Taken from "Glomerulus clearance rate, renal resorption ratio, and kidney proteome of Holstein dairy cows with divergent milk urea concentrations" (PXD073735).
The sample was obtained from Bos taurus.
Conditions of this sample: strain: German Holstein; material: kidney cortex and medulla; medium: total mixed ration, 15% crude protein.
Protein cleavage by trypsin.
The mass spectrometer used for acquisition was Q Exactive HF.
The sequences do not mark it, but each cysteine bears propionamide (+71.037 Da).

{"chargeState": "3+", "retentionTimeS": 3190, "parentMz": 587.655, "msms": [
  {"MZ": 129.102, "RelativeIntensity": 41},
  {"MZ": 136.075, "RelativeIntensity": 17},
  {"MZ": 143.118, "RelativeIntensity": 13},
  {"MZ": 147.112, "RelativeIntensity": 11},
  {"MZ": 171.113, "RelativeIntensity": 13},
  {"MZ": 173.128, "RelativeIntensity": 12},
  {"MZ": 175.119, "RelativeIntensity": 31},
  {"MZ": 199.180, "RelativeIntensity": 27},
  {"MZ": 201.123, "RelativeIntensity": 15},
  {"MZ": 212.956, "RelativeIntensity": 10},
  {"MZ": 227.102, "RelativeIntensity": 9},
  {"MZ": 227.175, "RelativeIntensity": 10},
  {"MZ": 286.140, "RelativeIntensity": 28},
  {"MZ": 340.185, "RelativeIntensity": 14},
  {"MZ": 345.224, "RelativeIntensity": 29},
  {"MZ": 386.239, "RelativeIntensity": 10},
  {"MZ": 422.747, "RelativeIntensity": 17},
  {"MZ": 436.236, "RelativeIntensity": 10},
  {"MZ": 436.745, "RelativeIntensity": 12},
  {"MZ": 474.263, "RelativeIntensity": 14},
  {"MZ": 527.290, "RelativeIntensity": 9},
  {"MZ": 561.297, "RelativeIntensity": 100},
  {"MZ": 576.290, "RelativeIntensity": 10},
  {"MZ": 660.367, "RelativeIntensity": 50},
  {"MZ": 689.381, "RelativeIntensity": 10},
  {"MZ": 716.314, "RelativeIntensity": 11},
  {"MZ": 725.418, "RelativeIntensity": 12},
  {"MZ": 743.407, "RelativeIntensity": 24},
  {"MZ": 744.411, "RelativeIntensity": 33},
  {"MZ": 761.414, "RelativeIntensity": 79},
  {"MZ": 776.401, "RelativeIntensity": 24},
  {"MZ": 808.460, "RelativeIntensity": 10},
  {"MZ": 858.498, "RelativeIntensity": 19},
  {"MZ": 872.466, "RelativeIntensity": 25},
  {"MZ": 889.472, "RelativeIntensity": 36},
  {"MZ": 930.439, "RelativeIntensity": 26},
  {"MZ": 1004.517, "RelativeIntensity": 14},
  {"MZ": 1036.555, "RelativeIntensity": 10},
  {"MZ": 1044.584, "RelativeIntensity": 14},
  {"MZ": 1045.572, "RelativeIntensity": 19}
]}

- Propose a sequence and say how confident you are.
  #1 KKEPELFQTVSEGLR (99%)

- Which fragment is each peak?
  129.102 → b2++
143.118 → internal-GL-CO
171.113 → internal-GL
173.128 → internal-TV-CO
175.119 → y1
201.123 → internal-TV
227.102 → internal-EP
340.185 → internal-PEL
345.224 → y3
386.239 → b3
436.236 → y8-H2O++
436.745 → b7++
474.263 → y4
561.297 → y5
660.367 → y6
725.418 → b6
743.407 → y7-H2O
761.414 → y7
889.472 → y8